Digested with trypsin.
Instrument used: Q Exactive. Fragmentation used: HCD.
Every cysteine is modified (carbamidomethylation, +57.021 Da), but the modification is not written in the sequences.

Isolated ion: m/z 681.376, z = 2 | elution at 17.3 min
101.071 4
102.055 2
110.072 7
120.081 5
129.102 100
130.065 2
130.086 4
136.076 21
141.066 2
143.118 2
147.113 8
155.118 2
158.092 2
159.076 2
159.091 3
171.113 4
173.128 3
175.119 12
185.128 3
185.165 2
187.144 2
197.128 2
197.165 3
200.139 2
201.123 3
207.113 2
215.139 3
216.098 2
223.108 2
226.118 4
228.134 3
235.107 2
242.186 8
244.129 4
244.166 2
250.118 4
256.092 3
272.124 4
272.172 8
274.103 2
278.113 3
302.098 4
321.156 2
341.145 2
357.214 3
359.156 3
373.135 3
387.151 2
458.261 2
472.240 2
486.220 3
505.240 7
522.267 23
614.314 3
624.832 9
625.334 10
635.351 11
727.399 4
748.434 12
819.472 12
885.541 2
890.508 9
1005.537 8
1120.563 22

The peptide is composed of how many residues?
Residue count: 12.

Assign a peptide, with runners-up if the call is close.
IKDDAALLPSYR
Reliability: 99%

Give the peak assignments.
136.08  Imm-Y
158.09  y1-NH3
175.12  y1
185.13  internal AL
242.19  b2
244.13  internal KD
302.10  internal DDA
321.16  y2-NH3
357.21  b3
359.16  internal KDD
373.14  internal DDAA
472.24  b4
505.24  y4-NH3
522.27  y4
614.31  b6
624.83  y11(2+)
625.33  y11(2+) iso1
635.35  y5
727.40  b7
748.43  y6
819.47  y7
890.51  y8
1005.54  y9
1120.56  y10

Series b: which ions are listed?
b2, b3, b4, b6 and b7.

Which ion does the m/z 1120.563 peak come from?
At m/z 1120.563 the ion is y10, which denotes the last 10 residues (DDAALLPSYR), charge 1+.